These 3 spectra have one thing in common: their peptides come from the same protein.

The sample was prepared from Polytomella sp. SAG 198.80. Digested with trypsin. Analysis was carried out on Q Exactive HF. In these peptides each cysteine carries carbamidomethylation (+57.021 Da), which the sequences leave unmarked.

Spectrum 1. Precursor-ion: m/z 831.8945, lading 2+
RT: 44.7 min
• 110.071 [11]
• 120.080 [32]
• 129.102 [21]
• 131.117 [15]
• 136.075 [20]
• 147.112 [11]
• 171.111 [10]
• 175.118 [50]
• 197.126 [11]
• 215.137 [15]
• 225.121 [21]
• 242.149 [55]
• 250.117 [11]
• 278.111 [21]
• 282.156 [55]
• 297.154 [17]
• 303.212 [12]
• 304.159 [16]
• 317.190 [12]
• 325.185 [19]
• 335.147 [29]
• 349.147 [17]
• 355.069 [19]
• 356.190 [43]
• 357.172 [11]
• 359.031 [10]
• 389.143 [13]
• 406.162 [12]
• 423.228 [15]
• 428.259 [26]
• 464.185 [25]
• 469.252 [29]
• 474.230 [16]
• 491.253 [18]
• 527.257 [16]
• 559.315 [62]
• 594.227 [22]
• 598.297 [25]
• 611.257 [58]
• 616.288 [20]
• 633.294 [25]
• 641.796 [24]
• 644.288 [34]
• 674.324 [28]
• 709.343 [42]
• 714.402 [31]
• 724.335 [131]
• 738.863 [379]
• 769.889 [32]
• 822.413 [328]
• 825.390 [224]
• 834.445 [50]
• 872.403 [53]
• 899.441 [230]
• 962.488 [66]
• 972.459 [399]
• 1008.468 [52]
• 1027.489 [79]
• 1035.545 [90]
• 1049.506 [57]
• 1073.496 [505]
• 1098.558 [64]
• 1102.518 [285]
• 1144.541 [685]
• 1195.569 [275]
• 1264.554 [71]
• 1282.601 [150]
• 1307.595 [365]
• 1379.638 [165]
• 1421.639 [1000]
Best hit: LQNYATFTLFECR
Est. probability: 99%
Close rivals: none found
What each peak is: imm F at 120.080, imm Y at 136.075, y1+ at 175.118, int TL-H2O at 197.126, int TL at 215.137, b2-NH3+ at 225.121, b2+ at 242.149, int NY-CO at 250.117, int NY at 278.111, y2+ at 335.147, int NYA at 349.147, b3+ at 356.190, y3+ at 464.185, y4-NH3+ at 594.227, y4+ at 611.257, y5+ at 724.335, y6+ at 825.390, y7+ at 972.459, y8+ at 1073.496, y9+ at 1144.541, y10+ at 1307.595, y11+ at 1421.639

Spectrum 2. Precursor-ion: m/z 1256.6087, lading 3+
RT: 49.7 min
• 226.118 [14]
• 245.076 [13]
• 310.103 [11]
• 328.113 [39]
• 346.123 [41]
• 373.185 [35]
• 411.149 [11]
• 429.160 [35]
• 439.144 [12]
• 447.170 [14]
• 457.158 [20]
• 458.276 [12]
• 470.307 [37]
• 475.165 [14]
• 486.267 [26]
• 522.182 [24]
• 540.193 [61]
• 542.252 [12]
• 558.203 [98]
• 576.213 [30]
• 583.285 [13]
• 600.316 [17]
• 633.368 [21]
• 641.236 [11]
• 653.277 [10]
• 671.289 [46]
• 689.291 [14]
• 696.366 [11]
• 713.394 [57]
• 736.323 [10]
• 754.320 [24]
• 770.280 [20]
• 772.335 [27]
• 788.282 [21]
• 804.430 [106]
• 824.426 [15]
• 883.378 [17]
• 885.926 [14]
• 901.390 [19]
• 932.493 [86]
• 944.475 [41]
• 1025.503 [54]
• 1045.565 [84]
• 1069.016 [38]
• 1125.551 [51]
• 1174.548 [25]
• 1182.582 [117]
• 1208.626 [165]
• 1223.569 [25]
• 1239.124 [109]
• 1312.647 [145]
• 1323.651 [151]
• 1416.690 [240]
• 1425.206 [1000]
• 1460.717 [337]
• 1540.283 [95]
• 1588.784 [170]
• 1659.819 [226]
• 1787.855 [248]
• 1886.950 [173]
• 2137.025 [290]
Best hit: ETDETITEPQFINLSYVQAQHDYLQGNYPVVR
Est. probability: 99%
Close rivals: none found
What each peak is: int PQ at 226.118, int DE at 245.076, b3-H2O+ at 328.113, b3+ at 346.123, int PQF at 373.185, a4+ at 447.170, b4-H2O+ at 457.158, y4+ at 470.307, b4+ at 475.165, int PQFI at 486.267, b5-H2O+ at 558.203, b5+ at 576.213, y5+ at 633.368, b6-H2O+ at 671.289, b6+ at 689.291, int PQFINL at 713.394, b7-H2O+ at 772.335, y7+ at 804.430, y15-NH3++ at 885.926, b8-H2O+ at 901.390, y8+ at 932.493, y17++ at 1025.503, y9+ at 1045.565, y18++ at 1069.016, y19++ at 1125.551, y20++ at 1182.582, y10+ at 1208.626, y21++ at 1239.124, y22++ at 1312.647, y11+ at 1323.651, y24-NH3++ at 1416.690, y24++ at 1425.206, y12+ at 1460.717, y26++ at 1540.283, y13+ at 1588.784, y14+ at 1659.819, y15+ at 1787.855, y16+ at 1886.950, y18+ at 2137.025

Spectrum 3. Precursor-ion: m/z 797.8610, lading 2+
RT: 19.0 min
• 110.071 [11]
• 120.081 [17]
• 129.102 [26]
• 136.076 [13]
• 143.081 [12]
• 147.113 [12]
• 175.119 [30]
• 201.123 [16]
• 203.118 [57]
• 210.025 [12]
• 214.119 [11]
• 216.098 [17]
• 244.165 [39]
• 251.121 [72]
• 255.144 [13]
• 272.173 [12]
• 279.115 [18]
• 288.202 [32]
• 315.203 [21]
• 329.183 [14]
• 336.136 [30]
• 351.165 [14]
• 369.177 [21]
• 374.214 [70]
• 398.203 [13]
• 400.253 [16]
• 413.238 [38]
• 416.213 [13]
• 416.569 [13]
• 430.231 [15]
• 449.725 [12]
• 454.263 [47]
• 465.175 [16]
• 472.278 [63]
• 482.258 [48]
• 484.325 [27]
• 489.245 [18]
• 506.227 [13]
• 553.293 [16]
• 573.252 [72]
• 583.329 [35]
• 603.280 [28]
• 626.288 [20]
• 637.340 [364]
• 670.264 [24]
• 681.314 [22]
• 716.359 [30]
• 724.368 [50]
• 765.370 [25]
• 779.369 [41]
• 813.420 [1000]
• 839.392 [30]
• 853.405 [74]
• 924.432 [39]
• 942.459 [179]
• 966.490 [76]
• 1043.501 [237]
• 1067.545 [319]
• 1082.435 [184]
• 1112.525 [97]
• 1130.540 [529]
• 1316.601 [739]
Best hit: FMGESTEPLNDAQR
Est. probability: 99%
Close rivals: none found
What each peak is: imm F at 120.081, y1+ at 175.119, a2+ at 251.121, b2+ at 279.115, b3+ at 336.136, y3+ at 374.214, y7-H2O++ at 398.203, b4+ at 465.175, y4+ at 489.245, y5+ at 603.280, y6+ at 716.359, y7+ at 813.420, y8+ at 942.459, y9+ at 1043.501, y10-H2O+ at 1112.525, y10+ at 1130.540, y12+ at 1316.601

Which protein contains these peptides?
Kinesin motor domain-containing protein (PPAR00522_LOCUS4121, A0A7S0Y9G8, Polytomella parva).

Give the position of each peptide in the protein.
FMGESTEPLNDAQR (107-120), LQNYATFTLFECR (272-284), ETDETITEPQFINLSYVQAQHDYLQGNYPVVR (339-370).

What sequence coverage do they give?
Coverage: 59 of 1230 residues, 5%.